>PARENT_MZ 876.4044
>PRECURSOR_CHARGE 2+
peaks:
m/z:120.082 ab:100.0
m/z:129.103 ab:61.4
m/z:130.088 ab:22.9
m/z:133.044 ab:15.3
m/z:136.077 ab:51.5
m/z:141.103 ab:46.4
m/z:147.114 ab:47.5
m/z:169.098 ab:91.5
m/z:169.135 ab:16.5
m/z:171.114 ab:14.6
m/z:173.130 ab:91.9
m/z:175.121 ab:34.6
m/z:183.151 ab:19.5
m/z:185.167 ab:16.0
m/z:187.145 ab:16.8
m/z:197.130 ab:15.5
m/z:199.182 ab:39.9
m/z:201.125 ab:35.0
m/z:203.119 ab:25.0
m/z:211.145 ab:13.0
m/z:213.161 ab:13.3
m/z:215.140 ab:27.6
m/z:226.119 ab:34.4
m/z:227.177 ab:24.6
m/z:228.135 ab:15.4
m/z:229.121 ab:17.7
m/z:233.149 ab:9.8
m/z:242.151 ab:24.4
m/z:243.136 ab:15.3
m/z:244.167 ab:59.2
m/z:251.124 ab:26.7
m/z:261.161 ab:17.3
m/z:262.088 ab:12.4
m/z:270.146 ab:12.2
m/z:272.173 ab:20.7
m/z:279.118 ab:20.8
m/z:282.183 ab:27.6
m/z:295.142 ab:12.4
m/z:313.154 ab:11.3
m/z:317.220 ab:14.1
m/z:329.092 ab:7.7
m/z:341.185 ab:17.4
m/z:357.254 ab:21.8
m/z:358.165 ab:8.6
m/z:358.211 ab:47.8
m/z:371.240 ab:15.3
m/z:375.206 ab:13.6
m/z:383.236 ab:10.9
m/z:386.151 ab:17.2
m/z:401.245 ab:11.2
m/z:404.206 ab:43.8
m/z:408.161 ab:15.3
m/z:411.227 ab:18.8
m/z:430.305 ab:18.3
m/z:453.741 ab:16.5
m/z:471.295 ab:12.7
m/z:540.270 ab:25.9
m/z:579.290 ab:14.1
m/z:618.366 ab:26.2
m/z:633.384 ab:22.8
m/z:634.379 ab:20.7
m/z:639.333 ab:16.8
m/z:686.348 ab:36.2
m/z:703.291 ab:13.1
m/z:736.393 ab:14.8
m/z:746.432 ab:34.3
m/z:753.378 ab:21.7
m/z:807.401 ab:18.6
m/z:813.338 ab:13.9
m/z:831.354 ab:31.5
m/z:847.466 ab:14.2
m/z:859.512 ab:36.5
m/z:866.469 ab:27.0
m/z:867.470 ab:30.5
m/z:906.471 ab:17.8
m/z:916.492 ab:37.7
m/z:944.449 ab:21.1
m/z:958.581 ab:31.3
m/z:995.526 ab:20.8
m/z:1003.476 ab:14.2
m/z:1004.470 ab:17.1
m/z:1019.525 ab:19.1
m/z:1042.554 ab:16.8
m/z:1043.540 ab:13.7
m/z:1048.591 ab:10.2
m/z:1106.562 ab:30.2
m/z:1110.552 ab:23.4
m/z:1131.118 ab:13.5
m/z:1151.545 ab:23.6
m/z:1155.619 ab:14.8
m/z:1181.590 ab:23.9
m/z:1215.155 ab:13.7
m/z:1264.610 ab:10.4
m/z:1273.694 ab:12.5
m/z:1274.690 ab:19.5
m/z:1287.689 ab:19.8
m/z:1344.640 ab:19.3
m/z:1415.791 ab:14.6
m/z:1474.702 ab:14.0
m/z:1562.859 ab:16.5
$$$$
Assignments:
- 175.121: y1
- 867.470: y7
- 995.526: y8
- 1110.552: y9
- 1181.590: y10
- 1344.640: y11
- 279.118: b2
- 408.161: b3
- 251.124: a2
- 120.082: Imm-F
- 136.077: Imm-Y
Peptide matches:
* FMEYADQMMGLFLR	99%
Chemical formula: C79H118N18O21S3
Precursor mass error: +3.5 ppm
Explained intensity: 15%
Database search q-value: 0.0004
From protein: Importin subunit beta-1 (KPNB1, Q9FJD4)
Residues the ladder does not order: F1-M2, M8-L13

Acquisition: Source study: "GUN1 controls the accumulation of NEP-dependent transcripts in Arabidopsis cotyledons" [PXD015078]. Source organism: Arabidopsis thaliana. Recorded for this sample: strain: Col-0; genotype: wild type; material: seedlings (cotyledons); treatment: lincomycin; time: 6 days after sowing; extract: soluble protein fraction. Digestion: trypsin. Spectra were acquired on Q Exactive.